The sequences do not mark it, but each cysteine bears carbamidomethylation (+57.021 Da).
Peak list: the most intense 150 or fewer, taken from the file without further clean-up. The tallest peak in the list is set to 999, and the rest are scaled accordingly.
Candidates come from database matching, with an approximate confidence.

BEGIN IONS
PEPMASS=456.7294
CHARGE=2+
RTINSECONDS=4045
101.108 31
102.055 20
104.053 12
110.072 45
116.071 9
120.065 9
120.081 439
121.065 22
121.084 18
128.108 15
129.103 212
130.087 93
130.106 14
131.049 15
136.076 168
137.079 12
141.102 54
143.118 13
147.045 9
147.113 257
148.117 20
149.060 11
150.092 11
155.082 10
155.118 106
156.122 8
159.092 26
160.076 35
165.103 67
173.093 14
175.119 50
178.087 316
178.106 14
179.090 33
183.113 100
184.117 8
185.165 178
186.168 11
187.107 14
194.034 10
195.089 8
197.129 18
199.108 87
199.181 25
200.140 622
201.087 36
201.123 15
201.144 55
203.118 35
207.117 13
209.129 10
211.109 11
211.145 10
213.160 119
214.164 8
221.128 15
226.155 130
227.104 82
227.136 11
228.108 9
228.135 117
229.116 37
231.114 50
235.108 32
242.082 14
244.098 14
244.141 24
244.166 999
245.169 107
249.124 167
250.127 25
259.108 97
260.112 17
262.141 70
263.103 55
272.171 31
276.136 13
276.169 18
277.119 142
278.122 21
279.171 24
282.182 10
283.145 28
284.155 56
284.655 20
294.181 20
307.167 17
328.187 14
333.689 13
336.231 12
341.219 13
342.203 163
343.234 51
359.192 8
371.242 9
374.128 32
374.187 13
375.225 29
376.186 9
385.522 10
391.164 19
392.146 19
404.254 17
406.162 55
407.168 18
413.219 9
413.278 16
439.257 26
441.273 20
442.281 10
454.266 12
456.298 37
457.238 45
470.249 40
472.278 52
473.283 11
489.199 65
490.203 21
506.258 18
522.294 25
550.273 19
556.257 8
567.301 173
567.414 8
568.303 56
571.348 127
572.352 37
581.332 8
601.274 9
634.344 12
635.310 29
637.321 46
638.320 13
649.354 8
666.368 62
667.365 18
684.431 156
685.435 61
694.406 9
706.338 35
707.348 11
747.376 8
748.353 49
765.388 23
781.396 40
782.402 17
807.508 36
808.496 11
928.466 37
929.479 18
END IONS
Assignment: FQDFLDK
Certainty: very strong, 99%
Modified residues: none | Chemical formula: C43H61N9O13 | Share of listed intensity explained: 19% | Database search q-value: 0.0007 | Residues the ladder does not order: none
Peak assignments: 101.108 -> immonium K | 120.081 -> immonium F | 121.084 -> immonium F 13C | 129.103 -> y1-H2O | 130.087 -> y1-NH3 | 130.106 -> y1-H2O 13C | 147.113 -> y1 | 148.117 -> y1 13C | 259.108 -> b2-NH3 | 260.112 -> b2-NH3 13C | 262.141 -> y2 | 276.136 -> b2 | 374.187 -> y6-H2O++ | 375.225 -> y3 | 391.164 -> b3 | 522.294 -> y4 | 637.321 -> y5 | 638.320 -> y5 13C | 747.376 -> y6-H2O | 748.353 -> y6-NH3 | 765.388 -> y6
Another precursor seems to contribute: VIPEFDVPGHTR [z=3] - 175.119 -> y1 | 213.160 -> b2 | 276.169 -> y2 | 439.257 -> b4 | 470.249 -> y4 | 567.301 -> y5 | 666.368 -> y6 | 781.396 -> y7 | 928.466 -> y8

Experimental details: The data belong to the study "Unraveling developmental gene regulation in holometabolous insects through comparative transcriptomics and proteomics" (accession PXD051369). This sample is of Bombyx mori origin. Conditions of this sample: material: whole animal; time: pupa, day 3 post-pupation; stage: pupa. Protease used: trypsin. These are HCD spectra acquired on Orbitrap Exploris 480.